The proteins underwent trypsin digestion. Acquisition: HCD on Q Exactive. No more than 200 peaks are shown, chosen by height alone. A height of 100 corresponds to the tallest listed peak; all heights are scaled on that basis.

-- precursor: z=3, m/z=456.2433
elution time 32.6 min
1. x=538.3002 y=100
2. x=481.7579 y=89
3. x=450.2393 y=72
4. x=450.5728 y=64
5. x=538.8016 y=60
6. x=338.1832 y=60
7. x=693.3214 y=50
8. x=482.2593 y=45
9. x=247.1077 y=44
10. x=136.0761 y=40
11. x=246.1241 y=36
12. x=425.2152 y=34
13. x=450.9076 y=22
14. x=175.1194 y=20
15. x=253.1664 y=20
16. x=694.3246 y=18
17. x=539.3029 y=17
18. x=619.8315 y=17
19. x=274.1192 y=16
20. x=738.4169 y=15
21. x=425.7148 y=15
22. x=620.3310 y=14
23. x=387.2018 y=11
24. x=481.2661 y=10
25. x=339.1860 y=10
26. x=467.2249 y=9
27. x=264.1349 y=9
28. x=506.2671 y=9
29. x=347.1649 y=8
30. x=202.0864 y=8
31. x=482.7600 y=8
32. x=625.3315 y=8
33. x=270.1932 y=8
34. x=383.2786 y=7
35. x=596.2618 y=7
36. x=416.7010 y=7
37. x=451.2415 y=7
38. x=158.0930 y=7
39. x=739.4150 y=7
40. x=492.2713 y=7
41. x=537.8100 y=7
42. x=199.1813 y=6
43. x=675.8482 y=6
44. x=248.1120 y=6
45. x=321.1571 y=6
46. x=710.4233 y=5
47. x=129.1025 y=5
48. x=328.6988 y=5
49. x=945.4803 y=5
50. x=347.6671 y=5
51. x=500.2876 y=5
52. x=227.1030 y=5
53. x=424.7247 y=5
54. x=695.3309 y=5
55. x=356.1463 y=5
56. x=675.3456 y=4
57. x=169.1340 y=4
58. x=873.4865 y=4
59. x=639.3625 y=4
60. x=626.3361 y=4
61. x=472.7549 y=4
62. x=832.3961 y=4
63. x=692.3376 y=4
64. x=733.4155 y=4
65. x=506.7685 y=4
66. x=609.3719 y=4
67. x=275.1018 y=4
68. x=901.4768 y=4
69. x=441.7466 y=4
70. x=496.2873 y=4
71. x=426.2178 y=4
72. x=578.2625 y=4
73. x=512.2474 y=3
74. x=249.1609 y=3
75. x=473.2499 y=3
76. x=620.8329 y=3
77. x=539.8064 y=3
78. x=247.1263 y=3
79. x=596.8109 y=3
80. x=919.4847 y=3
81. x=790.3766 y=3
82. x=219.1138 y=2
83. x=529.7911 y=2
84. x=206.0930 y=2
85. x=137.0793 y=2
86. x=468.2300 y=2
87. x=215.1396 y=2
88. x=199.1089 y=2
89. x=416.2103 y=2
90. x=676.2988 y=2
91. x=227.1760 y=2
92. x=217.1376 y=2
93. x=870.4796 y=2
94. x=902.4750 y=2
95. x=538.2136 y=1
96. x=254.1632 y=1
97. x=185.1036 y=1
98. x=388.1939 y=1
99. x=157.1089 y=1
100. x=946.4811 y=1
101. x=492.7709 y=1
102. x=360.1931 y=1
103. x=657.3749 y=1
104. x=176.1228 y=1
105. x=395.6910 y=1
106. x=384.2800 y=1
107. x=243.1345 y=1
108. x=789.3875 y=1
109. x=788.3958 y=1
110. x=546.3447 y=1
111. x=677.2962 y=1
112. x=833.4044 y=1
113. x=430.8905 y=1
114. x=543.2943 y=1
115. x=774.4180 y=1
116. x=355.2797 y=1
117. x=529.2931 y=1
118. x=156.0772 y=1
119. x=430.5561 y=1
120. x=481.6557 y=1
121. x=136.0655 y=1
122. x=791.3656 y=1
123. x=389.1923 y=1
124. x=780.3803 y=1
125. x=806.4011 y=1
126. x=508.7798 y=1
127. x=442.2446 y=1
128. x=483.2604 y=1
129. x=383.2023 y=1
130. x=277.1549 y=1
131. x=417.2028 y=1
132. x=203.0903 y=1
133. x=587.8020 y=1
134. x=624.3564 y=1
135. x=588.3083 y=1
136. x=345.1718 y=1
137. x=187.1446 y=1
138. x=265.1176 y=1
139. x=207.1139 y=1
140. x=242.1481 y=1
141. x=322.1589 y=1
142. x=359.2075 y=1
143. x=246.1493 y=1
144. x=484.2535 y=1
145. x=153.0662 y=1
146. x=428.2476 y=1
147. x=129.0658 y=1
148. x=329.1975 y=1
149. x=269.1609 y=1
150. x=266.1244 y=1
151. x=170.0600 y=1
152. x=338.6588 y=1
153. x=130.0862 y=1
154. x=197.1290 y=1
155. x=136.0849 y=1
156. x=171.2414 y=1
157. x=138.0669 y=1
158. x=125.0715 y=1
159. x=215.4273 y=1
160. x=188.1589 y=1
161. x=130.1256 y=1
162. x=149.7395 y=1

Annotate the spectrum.
175.1194 y1, 338.1832 y2, 467.2249 y3, 693.3214 y5, 347.1649 y5 2+, 425.2152 y6 2+, 481.7579 y7 2+, 538.3002 y8 2+, 619.8315 y9 2+, 596.8109 b9 2+, 157.1089 y1-H2O, 158.0930 y1-NH3, 321.1571 y2-NH3, 578.2625 y4-H2O, 676.2988 y5-NH3, 832.3961 y6-NH3, 416.2103 y6-H2O 2+, 416.7010 y6-NH3 2+, 945.4803 y7-NH3, 472.7549 y7-H2O 2+, 529.2931 y8-H2O 2+, 529.7911 y8-NH3 2+, 274.1192 b2-H2O, 275.1018 b2-NH3, 387.2018 b3-H2O, 500.2876 b4-H2O, 657.3749 b5-NH3, 328.6988 b5-H2O 2+, 441.7466 b7-H2O 2+, 506.2671 b8-H2O 2+, 587.8020 b9-H2O 2+, 264.1349 a2, 450.2393 precursor-H2O 3+, 199.1089 int(PQ[+0.9840]-CO), 199.1813 int(LL-CO), 227.1030 int(PQ[+0.9840]), 227.1760 int(LL), 249.1609 int(YL-CO), 254.1632 int(RP), 270.1932 int(LR), 277.1549 int(YL), 356.1463 int(PQ[+0.9840]E), 383.2023 int(RPQ[+0.9840]), 383.2786 int(LLR), 496.2873 int(LRPQ[+0.9840]), 512.2474 int(RPQ[+0.9840]E), 546.3447 int(YLLR), 136.0761 imm(Y), 137.0793 imm(Y) isotope, 176.1228 y1 isotope, 322.1589 y2-NH3 isotope, 329.1975 b5-H2O 2+ isotope, 339.1860 y2 isotope, 347.6671 y5 2+ isotope, 384.2800 int(LLR) isotope, 417.2028 y6-NH3 2+ isotope, 425.7148 y6 2+ isotope, 426.2178 y6 2+ 2nd isotope, 442.2446 b7-H2O 2+ isotope, 450.5728 precursor-H2O 3+ isotope, 450.9076 precursor-H2O 3+ 2nd isotope, 451.2415 precursor-H2O 3+ 3rd isotope, 468.2300 y3 isotope, 482.2593 y7 2+ isotope, 482.7600 y7 2+ 2nd isotope, 483.2604 y7 2+ 3rd isotope, 506.7685 b8-H2O 2+ isotope, 538.8016 y8 2+ isotope, 539.3029 y8 2+ 2nd isotope, 539.8064 y8 2+ 3rd isotope, 588.3083 b9-H2O 2+ isotope, 620.3310 y9 2+ isotope, 620.8329 y9 2+ 2nd isotope, 677.2962 y5-NH3 isotope, 694.3246 y5 isotope, 695.3309 y5 2nd isotope, 833.4044 y6-NH3 isotope, 946.4811 y7-NH3 isotope

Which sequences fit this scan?
QYLLRPQ[+0.9840]EYR [0.98]

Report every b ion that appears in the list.
b9.

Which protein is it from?
Gamma-crystallin C (CRYGC, P07315), residues 143 to 152.

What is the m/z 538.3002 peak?
The m/z 538.3002 peak is y8 2+, meaning the last 8 residues (LLRPQEYR), charge 2+.